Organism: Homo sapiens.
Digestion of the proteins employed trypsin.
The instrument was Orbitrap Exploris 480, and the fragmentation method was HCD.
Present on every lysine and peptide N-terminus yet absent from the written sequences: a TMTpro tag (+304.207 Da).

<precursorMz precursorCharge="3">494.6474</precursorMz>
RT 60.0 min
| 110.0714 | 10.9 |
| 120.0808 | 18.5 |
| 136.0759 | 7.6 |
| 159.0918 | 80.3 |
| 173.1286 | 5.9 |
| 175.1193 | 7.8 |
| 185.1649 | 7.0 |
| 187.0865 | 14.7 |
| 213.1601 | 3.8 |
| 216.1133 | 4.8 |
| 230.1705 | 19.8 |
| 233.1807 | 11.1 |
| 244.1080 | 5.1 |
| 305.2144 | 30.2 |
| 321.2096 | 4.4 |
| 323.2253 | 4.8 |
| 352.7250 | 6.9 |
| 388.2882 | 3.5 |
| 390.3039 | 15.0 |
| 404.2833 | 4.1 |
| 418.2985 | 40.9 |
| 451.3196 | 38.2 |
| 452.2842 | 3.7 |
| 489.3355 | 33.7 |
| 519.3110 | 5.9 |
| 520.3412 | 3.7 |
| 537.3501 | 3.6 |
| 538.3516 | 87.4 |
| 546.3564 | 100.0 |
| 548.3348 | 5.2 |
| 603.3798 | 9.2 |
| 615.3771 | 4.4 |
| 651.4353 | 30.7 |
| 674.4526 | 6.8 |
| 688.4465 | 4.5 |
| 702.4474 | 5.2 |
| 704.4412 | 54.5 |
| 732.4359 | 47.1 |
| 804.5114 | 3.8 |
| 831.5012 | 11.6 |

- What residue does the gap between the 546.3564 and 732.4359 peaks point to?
  Observed 186.0795, residue mass 186.0793, matched to tryptophan (W).

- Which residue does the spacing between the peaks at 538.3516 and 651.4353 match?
  The step is 113.0837; leucine or isoleucine (L/I) has residue mass 113.0841 and matches it.

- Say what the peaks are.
  * 451.32 = y1 +K
* 538.35 = y2 +S
* 651.44 = y3 +L
* 418.30 = b1 +L
* 489.34 = b2 +A
* 546.36 = b3 +G
* 732.44 = b4 +W
* 831.50 = b5 +V
* 520.34 = y2-H2O
* 390.30 = a1
* 704.44 = a4
* 185.16 = internal VL-CO
* 213.16 = internal VL
* 216.11 = internal GW-CO
* 244.11 = internal GW
* 159.09 = immonium W
* 305.21 = whole tag

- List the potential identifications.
  1. LAGWVLSK (prob. 99%)

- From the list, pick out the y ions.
  y1, y2 and y3.

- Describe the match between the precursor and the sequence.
  Error -4.0 ppm vs. calculated m/z 494.6494.

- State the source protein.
  Calmegin (CLGN, O14967), residues 71 to 78.

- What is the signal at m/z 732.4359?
  The ion b4 gives the peak at m/z 732.4359; it corresponds to the first 4 residues (LAGW), charge 1+.